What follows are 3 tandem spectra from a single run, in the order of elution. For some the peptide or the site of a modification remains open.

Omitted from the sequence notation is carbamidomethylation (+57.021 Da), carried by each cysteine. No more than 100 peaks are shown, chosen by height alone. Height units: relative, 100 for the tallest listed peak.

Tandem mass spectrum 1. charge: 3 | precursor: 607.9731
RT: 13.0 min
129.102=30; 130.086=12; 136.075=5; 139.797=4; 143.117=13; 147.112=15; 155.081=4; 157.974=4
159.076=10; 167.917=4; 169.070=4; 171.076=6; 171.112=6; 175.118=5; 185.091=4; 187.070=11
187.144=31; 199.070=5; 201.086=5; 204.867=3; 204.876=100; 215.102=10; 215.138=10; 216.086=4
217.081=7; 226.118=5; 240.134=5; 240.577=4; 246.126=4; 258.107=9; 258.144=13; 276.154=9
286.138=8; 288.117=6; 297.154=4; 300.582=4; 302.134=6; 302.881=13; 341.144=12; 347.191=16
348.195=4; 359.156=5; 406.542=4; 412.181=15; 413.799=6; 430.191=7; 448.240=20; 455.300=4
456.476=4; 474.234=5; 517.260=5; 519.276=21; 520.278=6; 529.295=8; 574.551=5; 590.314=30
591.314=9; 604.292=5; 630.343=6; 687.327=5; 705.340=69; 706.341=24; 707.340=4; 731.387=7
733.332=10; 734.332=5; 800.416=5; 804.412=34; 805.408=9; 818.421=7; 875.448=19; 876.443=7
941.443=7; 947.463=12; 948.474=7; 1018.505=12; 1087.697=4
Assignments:
129.102: y1-18
130.086: y1-17
143.117: int AV-28
147.112: y1
159.076: int GE-28
171.112: int AV
187.070: int GE
187.144: a2
199.070: int SE-18
201.086: int EA
215.102: int VD
215.138: b2
217.081: int SE
258.107: int DAA
258.144: y2-18
276.154: y2
286.138: int AVD
288.117: int GET
302.134: int TAE
347.191: y3
348.195: y3 iso1
359.156: int DAAT
448.240: y4
474.234: b9(2+)
519.276: y5
520.278: y5 iso1
529.295: b5
590.314: y6
591.314: y6 iso1
630.343: b6
687.327: y7-18
705.340: y7
706.341: y7 iso1
707.340: y7 iso2
731.387: b7
800.416: b8-18
804.412: y8
818.421: b8
875.448: y9
876.443: y9 iso1
947.463: b9
948.474: b9 iso1
1018.505: b10
Assignment: TLKGETTSEAVDAATAEK - 75%
Precursor neutral mass: 1820.897 Da

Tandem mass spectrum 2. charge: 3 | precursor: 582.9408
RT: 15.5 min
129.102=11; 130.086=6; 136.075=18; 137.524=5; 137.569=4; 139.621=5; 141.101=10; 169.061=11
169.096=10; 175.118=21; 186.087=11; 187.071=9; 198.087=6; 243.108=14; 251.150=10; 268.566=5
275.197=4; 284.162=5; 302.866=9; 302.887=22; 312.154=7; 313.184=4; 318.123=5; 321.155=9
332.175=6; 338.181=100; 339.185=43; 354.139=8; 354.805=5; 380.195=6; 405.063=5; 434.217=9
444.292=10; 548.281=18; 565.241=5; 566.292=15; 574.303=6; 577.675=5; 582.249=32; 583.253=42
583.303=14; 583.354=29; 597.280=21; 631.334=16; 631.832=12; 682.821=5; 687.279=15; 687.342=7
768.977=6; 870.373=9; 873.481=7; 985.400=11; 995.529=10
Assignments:
136.075: immonium Y
175.118: y1
251.150: b2
284.162: int VSP
312.154: int PVD
318.123: y2-17
332.175: b6(2+)
380.195: b3
434.217: y3
548.281: b5-18
566.292: b5
597.280: y4
870.373: y7
985.400: y8
Assignment: LHQ(+0.98)VSPVDSGEYVCR - 98%
Error: -2.1 ppm; Precursor neutral mass: 1745.801 Da

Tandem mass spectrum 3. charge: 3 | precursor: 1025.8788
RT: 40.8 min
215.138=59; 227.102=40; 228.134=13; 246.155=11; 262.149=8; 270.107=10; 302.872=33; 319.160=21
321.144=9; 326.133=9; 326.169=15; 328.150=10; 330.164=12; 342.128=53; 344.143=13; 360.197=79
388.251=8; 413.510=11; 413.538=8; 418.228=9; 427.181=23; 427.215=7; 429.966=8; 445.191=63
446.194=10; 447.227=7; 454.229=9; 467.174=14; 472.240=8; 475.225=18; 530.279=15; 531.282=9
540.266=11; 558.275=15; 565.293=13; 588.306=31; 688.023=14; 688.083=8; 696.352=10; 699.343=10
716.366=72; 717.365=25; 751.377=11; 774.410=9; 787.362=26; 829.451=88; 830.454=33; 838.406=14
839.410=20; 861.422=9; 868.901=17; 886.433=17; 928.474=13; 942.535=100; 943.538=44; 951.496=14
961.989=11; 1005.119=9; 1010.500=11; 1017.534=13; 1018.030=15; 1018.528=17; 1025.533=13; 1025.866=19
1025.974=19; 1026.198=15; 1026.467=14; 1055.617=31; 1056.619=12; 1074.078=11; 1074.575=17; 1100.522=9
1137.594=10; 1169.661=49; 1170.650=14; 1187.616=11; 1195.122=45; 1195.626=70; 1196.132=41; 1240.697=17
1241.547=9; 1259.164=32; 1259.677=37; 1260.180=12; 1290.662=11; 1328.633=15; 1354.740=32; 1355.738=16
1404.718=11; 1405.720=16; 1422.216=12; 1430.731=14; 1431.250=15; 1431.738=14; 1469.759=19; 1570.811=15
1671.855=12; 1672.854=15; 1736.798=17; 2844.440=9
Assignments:
215.138: b2
246.155: y2
326.169: b3-18
360.197: y3
475.225: y4
530.279: y9-18(2+)
588.306: y5
696.352: y12(2+)
699.343: y6-17
716.366: y6
717.365: y6 iso1
829.451: y7
830.454: y7 iso1
1187.616: y10-18
Assignment: TIEDLKSKIIIATQEN(+0.98)AQFTLQIDNAR via the M+1 peak - 70%; or TIEDLKSKIIIATQ(+0.98)ENAQFTLQIDNAR via the M+1 peak - 15%
Precursor neutral mass: 3074.615 Da (M+1 peak)

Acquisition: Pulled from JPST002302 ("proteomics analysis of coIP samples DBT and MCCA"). The sample derives from Mus musculus. Sample conditions: genotype: wild type; treatment: IgG control pull-down. enzyme=trypsin. MS/MS on Q Exactive, fragmentation by HCD.